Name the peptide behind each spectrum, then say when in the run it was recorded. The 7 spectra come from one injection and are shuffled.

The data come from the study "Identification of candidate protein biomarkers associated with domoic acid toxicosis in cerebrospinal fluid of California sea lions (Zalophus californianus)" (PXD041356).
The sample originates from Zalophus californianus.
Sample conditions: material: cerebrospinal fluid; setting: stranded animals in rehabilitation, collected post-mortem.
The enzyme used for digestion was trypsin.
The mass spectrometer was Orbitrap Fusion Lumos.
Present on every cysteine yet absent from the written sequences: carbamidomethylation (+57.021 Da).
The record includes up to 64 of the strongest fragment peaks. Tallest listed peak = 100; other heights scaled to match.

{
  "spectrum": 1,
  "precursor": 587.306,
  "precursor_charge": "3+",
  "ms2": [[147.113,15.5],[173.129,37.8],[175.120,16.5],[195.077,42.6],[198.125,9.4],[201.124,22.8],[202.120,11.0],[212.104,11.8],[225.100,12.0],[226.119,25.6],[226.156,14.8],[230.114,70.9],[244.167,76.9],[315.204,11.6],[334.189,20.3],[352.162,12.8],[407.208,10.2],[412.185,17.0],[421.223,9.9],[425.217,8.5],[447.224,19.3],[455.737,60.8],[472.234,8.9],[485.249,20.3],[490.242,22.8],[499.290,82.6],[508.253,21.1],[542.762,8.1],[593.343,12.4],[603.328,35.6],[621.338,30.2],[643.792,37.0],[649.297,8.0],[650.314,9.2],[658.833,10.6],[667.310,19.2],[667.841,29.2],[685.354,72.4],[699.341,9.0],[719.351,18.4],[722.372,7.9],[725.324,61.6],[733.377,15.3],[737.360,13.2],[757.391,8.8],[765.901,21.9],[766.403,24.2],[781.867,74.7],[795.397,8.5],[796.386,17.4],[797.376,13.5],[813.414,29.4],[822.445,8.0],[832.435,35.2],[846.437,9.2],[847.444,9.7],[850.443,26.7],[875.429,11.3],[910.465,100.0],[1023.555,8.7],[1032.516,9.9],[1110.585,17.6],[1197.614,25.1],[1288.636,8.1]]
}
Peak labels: 147.113 is y1+ +K; 244.167 is y2+ +P; 315.204 is y3+ +A; 499.290 is y5+ +PS; 685.354 is y7+ +GE; 813.414 is y8+ +Q; 407.208 is y8++; 910.465 is y9+ +P; 455.737 is y9++; 1023.555 is y10+ +L; 1110.585 is y11+ +S; 1197.614 is y12+ +S; 667.841 is y13++ +H; 765.901 is y15++ +PV; 230.114 is b2+ +TQ; 737.360 is b7+; 850.443 is b8+ +L; 226.156 is y2-H2O+; 795.397 is y8-H2O+; 796.386 is y8-NH3+; 447.224 is y9-NH3++; 658.833 is y13-H2O++; 757.391 is y15-NH3++; 212.104 is b2-H2O+; 719.351 is b7-H2O+; 832.435 is b8-H2O+; 202.120 is a2+; 822.445 is a8+; 173.129 is internal SL-CO; 198.125 is internal QP-CO; 201.124 is internal SL; 225.100 is internal HS; 226.119 is internal QP; 334.189 is internal PVH; 412.185 is internal PQGE; 421.223 is internal PVHS; 425.217 is internal HSSL; 508.253 is internal PVHSS; 621.338 is internal PVHSSL; 766.403 is y15++ M+1
Hits:
1) TQPVHSSLPQGEPSAPK, probability 99%
RT: 32.2 min

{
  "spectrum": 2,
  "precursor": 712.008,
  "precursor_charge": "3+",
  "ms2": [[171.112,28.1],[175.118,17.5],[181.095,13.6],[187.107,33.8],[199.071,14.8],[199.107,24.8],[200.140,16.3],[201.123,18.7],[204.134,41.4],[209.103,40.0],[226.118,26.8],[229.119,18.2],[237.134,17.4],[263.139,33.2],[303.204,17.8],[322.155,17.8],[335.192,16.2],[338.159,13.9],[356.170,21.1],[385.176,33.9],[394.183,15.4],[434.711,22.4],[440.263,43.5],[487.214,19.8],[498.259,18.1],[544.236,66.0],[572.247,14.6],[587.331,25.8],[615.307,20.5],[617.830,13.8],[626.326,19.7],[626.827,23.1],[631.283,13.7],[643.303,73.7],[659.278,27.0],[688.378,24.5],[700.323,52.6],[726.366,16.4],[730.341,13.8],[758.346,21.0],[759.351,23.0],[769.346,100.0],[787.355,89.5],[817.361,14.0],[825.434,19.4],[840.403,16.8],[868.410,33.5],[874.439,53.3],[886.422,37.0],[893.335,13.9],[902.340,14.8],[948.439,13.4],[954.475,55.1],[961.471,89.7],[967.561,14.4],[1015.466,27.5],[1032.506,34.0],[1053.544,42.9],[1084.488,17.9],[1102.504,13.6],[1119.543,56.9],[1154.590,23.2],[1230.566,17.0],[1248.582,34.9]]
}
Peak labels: 204.134 is y2+ +GK; 303.204 is y3+ +V; 440.263 is y4+ +H; 587.331 is y5+ +F; 688.378 is y6+ +T; 874.439 is y8+ +GE; 961.471 is y9+ +S; 1032.506 is y10+ +A; 1119.543 is y11+ +S; 1248.582 is y12+ +E; 209.103 is b2+ +HA; 356.170 is b3+ +F; 487.214 is b4+ +M; 544.236 is b5+ +G; 643.303 is b6+ +V; 322.155 is b6++; 700.323 is b7+ +G; 787.355 is b8+ +S; 394.183 is b8++; 886.422 is b9+ +V; 1015.466 is b10+ +E; 1102.504 is b11+ +S; 187.107 is y2-NH3+; 1230.566 is y12-H2O+; 338.159 is b3-H2O+; 769.346 is b8-H2O+; 385.176 is b8-H2O++; 868.410 is b9-H2O+; 434.711 is b9-H2O++; 1084.488 is b11-H2O+; 615.307 is a6+; 201.123 is internal VE-CO; 229.119 is internal VE; 237.134 is internal HV
Hits:
1) HAFMGVGSVESASGETFHVGK, probability 99%
Further peaks fit a co-eluting peptide: GNPTVEVDLYTSK (2+), giving 335.192 is y3+; 498.259 is y4+; 726.366 is y6+; 825.434 is y7+; 954.475 is y8+; 1053.544 is y9+; 1154.590 is y10+
RT: 50.7 min

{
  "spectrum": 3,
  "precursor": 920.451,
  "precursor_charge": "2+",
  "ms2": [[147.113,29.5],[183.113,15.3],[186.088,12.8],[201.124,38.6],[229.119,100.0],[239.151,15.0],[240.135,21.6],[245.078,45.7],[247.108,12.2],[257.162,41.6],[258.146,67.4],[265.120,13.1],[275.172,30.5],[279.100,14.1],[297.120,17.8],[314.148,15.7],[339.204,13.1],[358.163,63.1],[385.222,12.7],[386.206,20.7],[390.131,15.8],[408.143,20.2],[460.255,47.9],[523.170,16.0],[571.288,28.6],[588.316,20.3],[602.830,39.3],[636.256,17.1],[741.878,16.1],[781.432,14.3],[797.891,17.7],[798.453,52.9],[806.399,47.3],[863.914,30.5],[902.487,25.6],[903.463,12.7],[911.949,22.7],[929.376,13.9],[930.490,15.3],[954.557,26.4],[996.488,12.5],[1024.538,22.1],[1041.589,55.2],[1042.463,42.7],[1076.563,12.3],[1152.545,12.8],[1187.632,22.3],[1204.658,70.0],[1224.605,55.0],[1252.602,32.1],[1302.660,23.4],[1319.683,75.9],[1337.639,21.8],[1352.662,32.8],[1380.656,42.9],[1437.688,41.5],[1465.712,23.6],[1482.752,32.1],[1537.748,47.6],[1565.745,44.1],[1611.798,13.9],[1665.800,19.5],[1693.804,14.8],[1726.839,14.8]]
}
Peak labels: 147.113 is y1+ +K; 275.172 is y2+ +Q; 460.255 is y4+ +GQ; 588.316 is y5+ +Q; 798.453 is y7+ +PI; 954.557 is y8+ +R; 1041.589 is y9+ +S; 1204.658 is y10+ +Y; 602.830 is y10++; 1319.683 is y11+ +D; 1482.752 is y12+ +Y; 741.878 is y12++; 1611.798 is y13+ +E; 806.399 is y13++; 1726.839 is y14+ +D; 863.914 is y14++; 229.119 is b2+ +ID; 358.163 is b3+ +E; 636.256 is b5+ +YD; 1042.463 is b8+ +YSR; 1252.602 is b10+ +PI; 1380.656 is b11+ +Q; 1437.688 is b12+ +G; 1565.745 is b13+ +Q; 1693.804 is b14+ +Q; 257.162 is y2-H2O+; 258.146 is y2-NH3+; 385.222 is y3-H2O+; 386.206 is y3-NH3+; 571.288 is y5-NH3+; 781.432 is y7-NH3+; 1187.632 is y10-NH3+; 1302.660 is y11-NH3+; 1465.712 is y12-NH3+; 797.891 is y13-NH3++; 201.124 is a2+; 1224.605 is a10+; 1352.662 is a11+; 1537.748 is a13+; 1665.800 is a14+; 911.949 is precursor-NH3++; 186.088 is internal QG; 245.078 is internal DE; 279.100 is internal YD; 314.148 is internal QGQ; 339.204 is internal PIQ; 390.131 is internal DEY-H2O; 408.143 is internal DEY; 523.170 is internal DEYD
Hits:
1) IDEYDYSRPIQGQQK, probability 99%
RT: 38.0 min

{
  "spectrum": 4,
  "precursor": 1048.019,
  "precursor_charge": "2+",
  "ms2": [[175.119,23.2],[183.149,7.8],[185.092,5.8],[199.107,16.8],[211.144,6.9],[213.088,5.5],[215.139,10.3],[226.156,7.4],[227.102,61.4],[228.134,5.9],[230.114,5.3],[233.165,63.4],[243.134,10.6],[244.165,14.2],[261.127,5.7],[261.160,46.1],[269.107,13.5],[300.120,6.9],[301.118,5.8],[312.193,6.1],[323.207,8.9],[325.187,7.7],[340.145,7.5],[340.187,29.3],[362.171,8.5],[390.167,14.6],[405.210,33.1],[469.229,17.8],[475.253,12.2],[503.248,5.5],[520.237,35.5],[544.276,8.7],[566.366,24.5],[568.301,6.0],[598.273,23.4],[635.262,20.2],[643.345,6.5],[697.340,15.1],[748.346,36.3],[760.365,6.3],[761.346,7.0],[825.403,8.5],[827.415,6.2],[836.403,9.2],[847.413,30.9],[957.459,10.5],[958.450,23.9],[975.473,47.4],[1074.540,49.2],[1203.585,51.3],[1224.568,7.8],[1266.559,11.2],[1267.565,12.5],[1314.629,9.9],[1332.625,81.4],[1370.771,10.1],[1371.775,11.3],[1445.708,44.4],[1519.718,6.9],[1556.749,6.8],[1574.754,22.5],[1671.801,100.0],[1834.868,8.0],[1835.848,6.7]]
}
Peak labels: 175.119 is y1+ +R; 405.210 is y3+ +TE; 520.237 is y4+ +D; 635.262 is y5+ +D; 748.346 is y6+ +L; 847.413 is y7+ +V; 975.473 is y8+ +Q; 1074.540 is y9+ +V; 1203.585 is y10+ +E; 1332.625 is y11+ +E; 1445.708 is y12+ +I; 1574.754 is y13+ +E; 1671.801 is y14+ +P; 836.403 is y14++; 1834.868 is y15+ +Y; 261.160 is b2+ +IF; 957.459 is y8-H2O+; 958.450 is y8-NH3+; 1556.749 is y13-H2O+; 233.165 is a2+; 199.107 is internal PE-CO; 215.139 is internal EI-CO; 227.102 is internal PE; 228.134 is internal VQ; 243.134 is internal EI; 340.187 is internal PEI; 390.167 is internal YPE; 469.229 is internal PEIE; 503.248 is internal YPEI; 598.273 is internal PEIEE; 697.340 is internal PEIEEV
Hits:
1) IFYPEIEEVQVLDDTER, probability 99%
RT: 71.0 min

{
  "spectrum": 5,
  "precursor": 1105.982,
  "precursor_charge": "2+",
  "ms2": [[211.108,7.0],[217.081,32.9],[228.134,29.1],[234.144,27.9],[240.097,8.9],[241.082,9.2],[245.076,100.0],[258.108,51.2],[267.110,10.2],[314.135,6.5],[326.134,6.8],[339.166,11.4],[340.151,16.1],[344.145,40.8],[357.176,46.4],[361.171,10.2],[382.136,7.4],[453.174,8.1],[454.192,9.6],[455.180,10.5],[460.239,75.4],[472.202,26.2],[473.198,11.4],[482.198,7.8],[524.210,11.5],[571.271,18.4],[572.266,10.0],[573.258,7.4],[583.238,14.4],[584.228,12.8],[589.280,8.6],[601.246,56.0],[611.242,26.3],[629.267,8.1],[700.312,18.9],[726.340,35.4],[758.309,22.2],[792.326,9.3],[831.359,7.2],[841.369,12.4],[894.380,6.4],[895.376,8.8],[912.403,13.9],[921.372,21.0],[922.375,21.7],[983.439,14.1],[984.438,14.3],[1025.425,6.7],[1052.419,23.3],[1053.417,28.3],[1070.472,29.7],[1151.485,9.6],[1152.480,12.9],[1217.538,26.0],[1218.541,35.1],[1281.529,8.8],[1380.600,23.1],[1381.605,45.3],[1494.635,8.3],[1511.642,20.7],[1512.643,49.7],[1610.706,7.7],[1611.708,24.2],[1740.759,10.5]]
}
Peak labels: 234.144 is y2+ +SK; 460.239 is y4+ +PE; 589.280 is y5+ +E; 726.340 is y6+ +H; 841.369 is y7+ +D; 912.403 is y8+ +A; 983.439 is y9+ +A; 1070.472 is y10+ +S; 1217.538 is y11+ +F; 1380.600 is y12+ +Y; 1511.642 is y13+ +M; 1610.706 is y14+ +V; 245.076 is b2+ +DE; 344.145 is b3+ +V; 472.202 is b4+ +Q; 601.246 is b5+ +E; 700.312 is b6+ +V; 831.359 is b7+ +M; 571.271 is y5-H2O+; 895.376 is y8-NH3+; 326.134 is b3-H2O+; 454.192 is b4-H2O+; 455.180 is b4-NH3+; 583.238 is b5-H2O+; 217.081 is a2+; 228.134 is internal VQ; 240.097 is internal QE-H2O; 258.108 is internal QE; 267.110 is internal HE; 314.135 is internal PES; 339.166 is internal EVQ-H2O; 357.176 is internal EVQ; 382.136 is internal DHE; 453.174 is internal ADHE; 984.438 is y9+ M+1; 1218.541 is y11+ M+1
Hits:
1) DEVQEVMYFSAADHEPESK, probability 99%
RT: 58.2 min

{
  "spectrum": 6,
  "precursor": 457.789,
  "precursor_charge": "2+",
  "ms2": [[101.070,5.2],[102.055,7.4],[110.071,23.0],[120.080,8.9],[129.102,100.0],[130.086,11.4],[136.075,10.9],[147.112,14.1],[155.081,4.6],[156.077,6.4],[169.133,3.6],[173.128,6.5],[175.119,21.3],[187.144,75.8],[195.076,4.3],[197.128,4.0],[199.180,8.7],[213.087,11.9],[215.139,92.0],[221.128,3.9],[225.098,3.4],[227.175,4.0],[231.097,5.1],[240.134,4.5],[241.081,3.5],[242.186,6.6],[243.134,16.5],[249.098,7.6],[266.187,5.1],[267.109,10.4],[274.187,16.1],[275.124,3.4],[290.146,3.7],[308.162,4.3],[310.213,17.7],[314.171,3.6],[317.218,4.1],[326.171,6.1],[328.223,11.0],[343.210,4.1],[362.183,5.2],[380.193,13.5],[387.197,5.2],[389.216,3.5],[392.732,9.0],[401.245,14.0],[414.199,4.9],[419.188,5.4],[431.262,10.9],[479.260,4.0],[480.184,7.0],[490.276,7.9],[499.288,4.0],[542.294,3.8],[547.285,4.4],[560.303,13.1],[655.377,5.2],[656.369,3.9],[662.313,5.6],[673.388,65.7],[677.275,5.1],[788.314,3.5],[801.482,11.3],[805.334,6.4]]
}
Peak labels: 147.112 is y1+ +K; 317.218 is y3+ +GL; 431.262 is y4+ +N; 560.303 is y5+ +E; 673.388 is y6+ +L; 801.482 is y7+ +K; 401.245 is y7++; 242.186 is b2+ +LK; 655.377 is b6+; 129.102 is y1-H2O+; 130.086 is y1-NH3+; 542.294 is y5-H2O+; 392.732 is y7-NH3++; 414.199 is internal LENG; 102.055 is immonium E
Hits:
1) LKLENGLK, probability 99%
Further peaks fit a co-eluting peptide: EHLVLATEKQEEEDR (4+), giving 175.119 is y1+; 267.109 is b2+; 290.146 is y2+; 380.193 is b3+; 419.188 is y3+; 479.260 is b4+; 677.275 is y5+; 805.334 is y6+
RT: 31.2 min

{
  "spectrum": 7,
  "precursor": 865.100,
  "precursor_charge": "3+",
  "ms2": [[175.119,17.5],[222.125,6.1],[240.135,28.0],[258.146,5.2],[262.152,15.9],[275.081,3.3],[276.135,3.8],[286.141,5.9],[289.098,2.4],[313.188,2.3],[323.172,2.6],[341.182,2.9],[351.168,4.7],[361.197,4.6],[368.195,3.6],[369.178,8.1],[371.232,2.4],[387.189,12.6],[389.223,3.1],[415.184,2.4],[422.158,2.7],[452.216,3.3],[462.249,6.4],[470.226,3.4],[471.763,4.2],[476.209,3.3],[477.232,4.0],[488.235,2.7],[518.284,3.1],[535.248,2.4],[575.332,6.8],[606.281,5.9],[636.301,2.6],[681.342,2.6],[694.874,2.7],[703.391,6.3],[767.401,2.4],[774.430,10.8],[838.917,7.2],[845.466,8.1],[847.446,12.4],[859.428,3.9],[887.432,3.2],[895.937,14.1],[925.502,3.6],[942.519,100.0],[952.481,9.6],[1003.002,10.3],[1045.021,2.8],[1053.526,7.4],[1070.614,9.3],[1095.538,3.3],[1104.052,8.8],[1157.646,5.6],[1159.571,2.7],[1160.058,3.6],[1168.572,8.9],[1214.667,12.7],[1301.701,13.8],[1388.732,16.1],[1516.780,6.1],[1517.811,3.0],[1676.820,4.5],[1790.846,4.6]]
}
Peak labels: 175.119 is y1+ +R; 361.197 is y2+ +W; 462.249 is y3+ +T; 575.332 is y4+ +L; 703.391 is y5+ +Q; 774.430 is y6+ +A; 845.466 is y7+ +A; 942.519 is y8+ +P; 471.763 is y8++; 1070.614 is y9+ +K; 1157.646 is y10+ +S; 1214.667 is y11+ +G; 1301.701 is y12+ +S; 1388.732 is y13+ +S; 694.874 is y13++; 1516.780 is y14+ +Q; 1676.820 is y15+ +C; 838.917 is y15++; 895.937 is y16++ +N; 952.481 is y17++ +L; 1003.002 is y18++ +T; 1053.526 is y19++ +T; 1104.052 is y20++ +T; 1168.572 is y21++ +E; 258.146 is b2+ +EK; 387.189 is b3+ +E; 488.235 is b4+ +T; 887.432 is y16-NH3++; 1045.021 is y19-NH3++; 1095.538 is y20-NH3++; 1159.571 is y21-H2O++; 1160.058 is y21-NH3++; 240.135 is b2-H2O+; 369.178 is b3-H2O+; 470.226 is b4-H2O+; 286.141 is b5-H2O++; 859.428 is precursor-NH3+++; 275.081 is internal NC; 289.098 is internal CQ; 313.188 is internal SKP; 368.195 is internal PAAQ
Hits:
1) EKETTTLNCQSSGSKPAAQLTWR, probability 99%
RT: 39.9 min